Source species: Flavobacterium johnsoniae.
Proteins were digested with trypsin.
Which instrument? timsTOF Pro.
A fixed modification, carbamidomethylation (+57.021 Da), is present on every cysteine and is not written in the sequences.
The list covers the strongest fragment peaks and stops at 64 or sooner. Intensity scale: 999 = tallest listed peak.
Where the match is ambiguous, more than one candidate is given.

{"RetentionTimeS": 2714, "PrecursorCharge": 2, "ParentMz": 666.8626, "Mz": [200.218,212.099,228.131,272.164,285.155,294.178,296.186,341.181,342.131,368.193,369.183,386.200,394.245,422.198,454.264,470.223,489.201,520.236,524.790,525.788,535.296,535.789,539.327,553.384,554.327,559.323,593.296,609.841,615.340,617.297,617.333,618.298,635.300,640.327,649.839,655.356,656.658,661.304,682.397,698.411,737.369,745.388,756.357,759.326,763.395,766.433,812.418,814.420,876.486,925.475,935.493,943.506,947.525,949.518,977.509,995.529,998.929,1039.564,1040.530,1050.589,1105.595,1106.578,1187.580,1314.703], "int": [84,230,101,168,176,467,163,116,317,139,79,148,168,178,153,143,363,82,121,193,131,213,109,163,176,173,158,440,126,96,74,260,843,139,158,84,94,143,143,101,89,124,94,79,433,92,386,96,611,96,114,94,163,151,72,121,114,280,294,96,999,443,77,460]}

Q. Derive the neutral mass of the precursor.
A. 1331.711 Da, i.e. (m/z − 1.00728) × 2.

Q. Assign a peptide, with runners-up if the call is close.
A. NLGTALKPEDFK - 99%

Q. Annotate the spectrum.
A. 228.131 [b2]; 285.155 [b3]; 294.178 [y2]; 342.131 [int PED]; 368.193 [b4-H2O]; 369.183 [b4-NH3]; 386.200 [b4]; 470.223 [int KPED]; 520.236 [y4-H2O]; 524.790 [y9 2+]; 609.841 [y11 2+]; 617.297 [y5-H2O]; 635.300 [y5]; 698.411 [b7]; 745.388 [y6-H2O]; 763.395 [y6]; 876.486 [y7]; 947.525 [y8]; 1105.595 [y10]